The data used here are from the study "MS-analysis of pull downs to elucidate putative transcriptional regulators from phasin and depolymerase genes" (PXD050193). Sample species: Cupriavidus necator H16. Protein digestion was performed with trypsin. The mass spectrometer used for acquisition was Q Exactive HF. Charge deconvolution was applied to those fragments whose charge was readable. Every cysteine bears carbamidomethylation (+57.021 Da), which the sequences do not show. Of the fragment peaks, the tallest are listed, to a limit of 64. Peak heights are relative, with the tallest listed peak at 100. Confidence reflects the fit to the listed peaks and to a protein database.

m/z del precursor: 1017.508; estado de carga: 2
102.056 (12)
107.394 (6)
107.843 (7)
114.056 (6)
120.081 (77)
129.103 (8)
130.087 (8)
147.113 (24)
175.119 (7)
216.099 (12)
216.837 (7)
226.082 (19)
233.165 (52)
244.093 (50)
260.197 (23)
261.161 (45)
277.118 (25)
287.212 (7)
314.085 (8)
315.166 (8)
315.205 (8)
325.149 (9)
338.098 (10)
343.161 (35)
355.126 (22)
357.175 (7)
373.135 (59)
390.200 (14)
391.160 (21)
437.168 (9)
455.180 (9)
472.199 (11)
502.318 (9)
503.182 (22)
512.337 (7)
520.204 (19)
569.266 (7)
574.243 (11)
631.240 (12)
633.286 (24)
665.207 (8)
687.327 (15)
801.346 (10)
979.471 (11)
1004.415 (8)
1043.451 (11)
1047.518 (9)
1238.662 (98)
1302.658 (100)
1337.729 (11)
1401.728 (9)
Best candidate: LFENEVPEM[+15.9949]EQGLLEIK [90%]
PTMs: oxidation on M9 | Chemical formula: C90H144N20O31S | Intensity explained: 70% | Backbone bonds with an ion: 7 of 16 | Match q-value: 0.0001 | Neutral mass: 2033.001 Da | Order not shown by the fragments: L1-F2, N4-E5, P7-L13, L14-E15
What each peak is: 147.113: y1+ | 260.197: y2+ | 502.318: y4+ | 1302.658: y11+ | 1401.728: y12+ | 261.161: b2+ | 390.200: b3+ | 633.286: b5+ | 129.103: y1-H2O+ | 130.087: y1-NH3+ | 1238.662: y11-CH4SO+ | 1337.729: y12-CH4SO+ | 233.165: a2+ | 325.149: int(NEV-H2O) | 343.161: int(NEV) | 355.126: int(ENE-H2O) | 373.135: int(ENE) | 391.160: int(FEN) | 472.199: int(ENEV) | 503.182: int(PEM[+15.9949]E) | 520.204: int(FENE) | 631.240: int(PEM[+15.9949]EQ) | 102.056: imm(E) | 120.081: imm(F)